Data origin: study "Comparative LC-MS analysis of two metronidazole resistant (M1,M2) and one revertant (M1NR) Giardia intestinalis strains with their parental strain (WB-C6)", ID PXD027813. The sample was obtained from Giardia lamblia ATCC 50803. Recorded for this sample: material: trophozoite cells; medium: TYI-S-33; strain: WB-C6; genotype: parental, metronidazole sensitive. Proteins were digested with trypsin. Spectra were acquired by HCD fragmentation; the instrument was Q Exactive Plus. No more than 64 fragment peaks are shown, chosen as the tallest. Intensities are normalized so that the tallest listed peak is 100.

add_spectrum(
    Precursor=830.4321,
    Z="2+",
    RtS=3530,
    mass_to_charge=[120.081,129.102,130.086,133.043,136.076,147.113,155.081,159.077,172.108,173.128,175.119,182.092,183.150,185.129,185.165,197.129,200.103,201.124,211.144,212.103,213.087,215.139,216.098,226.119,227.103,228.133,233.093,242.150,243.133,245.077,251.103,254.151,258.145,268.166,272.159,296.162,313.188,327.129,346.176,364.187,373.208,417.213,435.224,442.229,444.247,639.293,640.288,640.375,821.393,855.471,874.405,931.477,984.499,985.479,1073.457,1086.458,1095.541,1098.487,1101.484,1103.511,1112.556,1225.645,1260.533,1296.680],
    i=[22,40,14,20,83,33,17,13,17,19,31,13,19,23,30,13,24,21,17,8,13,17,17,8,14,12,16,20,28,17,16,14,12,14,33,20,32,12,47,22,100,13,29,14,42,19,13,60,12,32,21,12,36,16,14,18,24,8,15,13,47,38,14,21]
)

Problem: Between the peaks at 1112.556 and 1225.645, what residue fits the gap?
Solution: Gap 113.089: leucine or isoleucine (L/I), residue mass 113.084.

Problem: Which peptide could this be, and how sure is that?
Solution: {"YSLALQESQPVAPEK": 0.99}

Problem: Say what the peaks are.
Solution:
129.102 y1-H2O
130.086 y1-NH3
136.076 imm(Y)
147.113 y1
173.128 internal SL-CO
185.129 internal LA
197.129 internal PV
201.124 internal SL
216.098 internal SQ
226.119 internal QP
227.103 internal PE
233.093 b2-H2O
242.150 internal LQ
251.103 b2
254.151 internal SLA-H2O
258.145 y2-H2O
268.166 internal PVA
272.159 internal SLA
313.188 internal ALQ
346.176 b3-H2O
364.187 b3
373.208 y3
417.213 b4-H2O
435.224 b4
442.229 internal ALQE
444.247 y4
984.499 y9
1095.541 y10-NH3
1112.556 y10
1225.645 y11
1296.680 y12

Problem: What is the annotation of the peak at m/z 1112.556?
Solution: It is y10 at m/z 1112.556: the last 10 residues (QESQPVAPEK), charge 1+.

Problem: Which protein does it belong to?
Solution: Utp14 protein (GL50803_008243, A8B6S1, Giardia intestinalis), residues 500 to 514.

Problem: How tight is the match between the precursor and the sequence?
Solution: The deviation from the calculated m/z of 830.4331 is -1.1 ppm.

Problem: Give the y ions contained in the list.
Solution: y1, y3, y4, y9, y10, y11 and y12.